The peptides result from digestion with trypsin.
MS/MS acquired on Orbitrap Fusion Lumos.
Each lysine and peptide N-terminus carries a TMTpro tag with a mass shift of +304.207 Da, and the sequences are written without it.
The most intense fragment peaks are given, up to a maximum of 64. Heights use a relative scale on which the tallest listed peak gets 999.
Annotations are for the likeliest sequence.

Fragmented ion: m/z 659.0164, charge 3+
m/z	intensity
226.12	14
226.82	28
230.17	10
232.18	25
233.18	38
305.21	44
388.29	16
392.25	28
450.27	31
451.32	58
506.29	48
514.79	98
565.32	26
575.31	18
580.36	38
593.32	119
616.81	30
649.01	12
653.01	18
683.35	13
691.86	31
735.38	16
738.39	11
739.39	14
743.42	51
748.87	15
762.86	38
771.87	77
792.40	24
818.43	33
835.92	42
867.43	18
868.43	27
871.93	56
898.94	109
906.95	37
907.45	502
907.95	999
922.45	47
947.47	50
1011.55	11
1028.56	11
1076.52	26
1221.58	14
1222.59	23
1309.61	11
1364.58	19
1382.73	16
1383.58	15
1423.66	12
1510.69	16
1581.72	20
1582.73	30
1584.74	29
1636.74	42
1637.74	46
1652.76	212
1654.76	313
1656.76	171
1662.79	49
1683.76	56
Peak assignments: 451.32 [y1 +K]; 580.36 [y2 +E]; 743.42 [y3 +Y]; 450.27 [y4 2+ +R]; 1028.56 [y5 +E]; 514.79 [y5 2+]; 1382.73 [y8 +PQE]; 691.86 [y8 2+]; 735.38 [y9 2+ +S]; 792.40 [y10 2+ +N]; 392.25 [b1 +S]; 506.29 [b2 +N]; 593.32 [b3 +S]; 818.43 [b5 +PQ]; 947.47 [b6 +E]; 1076.52 [b7 +E]; 616.81 [b8 2+ +R]; 762.86 [b10 2+ +YE]; 1011.55 [y5-NH3]; 683.35 [y8-NH3 2+]; 575.31 [b3-H2O]; 565.32 [a3]; 653.01 [parent-H2O 3+]; 305.21 [cleaved tag]
Candidate: SNSPQEERYEK
Match confidence: confident, 99%
Mods: only the fixed ones | Formula: C72[13C]14H137N19[15N]4O29 | Monoisotopic mass: 1974.0304 Da | Precursor error: -1.5 ppm | Bond coverage: 9 of 10 | Observed mass: 1974.027 Da | Residues whose order the peaks leave open: P4-Q5